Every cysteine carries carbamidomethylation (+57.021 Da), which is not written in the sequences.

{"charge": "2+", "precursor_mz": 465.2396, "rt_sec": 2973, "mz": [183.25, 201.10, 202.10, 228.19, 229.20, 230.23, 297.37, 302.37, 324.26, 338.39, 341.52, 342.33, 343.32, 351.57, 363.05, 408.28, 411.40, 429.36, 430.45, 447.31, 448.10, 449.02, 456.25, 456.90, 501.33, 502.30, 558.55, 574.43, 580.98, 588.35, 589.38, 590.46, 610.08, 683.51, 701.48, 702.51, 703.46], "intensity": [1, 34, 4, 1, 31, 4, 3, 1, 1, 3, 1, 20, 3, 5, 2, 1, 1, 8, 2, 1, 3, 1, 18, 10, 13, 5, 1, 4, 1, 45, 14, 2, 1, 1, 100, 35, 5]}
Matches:
* DILSYYR: high
Modified residues: none; Theoretical neutral mass: 928.4654 Da; Mass error: -0.8 ppm; Share of listed intensity explained: 87%; Bond coverage: 4 of 6; Protein match: Inositol 1,4,5-trisphosphate-gated calcium channel ITPR1 (Itpr1, P11881); Precursor neutral mass: 928.465 Da
Assignments:
mz,ion
201.10,a2+
229.20,b2+
338.39,y2+
342.33,b3+
351.57,y5++
429.36,b4+
430.45,b4+ 13C
456.25,precursor-H2O++
501.33,y3+
502.30,y3+ 13C
574.43,b5-H2O+
588.35,y4+
589.38,y4+ 13C
701.48,y5+
702.51,y5+ 13C

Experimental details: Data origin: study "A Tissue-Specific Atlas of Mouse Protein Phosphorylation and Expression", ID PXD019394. Derived from Mus musculus. Part of a tissue atlas of mouse protein expression and phosphorylation across nine tissues. These runs hold brain protein expression profiled by GeLC-MS, with 12 gel slices, and testis phosphoproteome profiled by SCX fractionation and IMAC enrichment, with 12 fractions each injected twice. Peptides were produced with trypsin as the protease. Spectra from LTQ Orbitrap, fragmentation method CID. The fragment scans are low resolution (about ±0.5 m/z).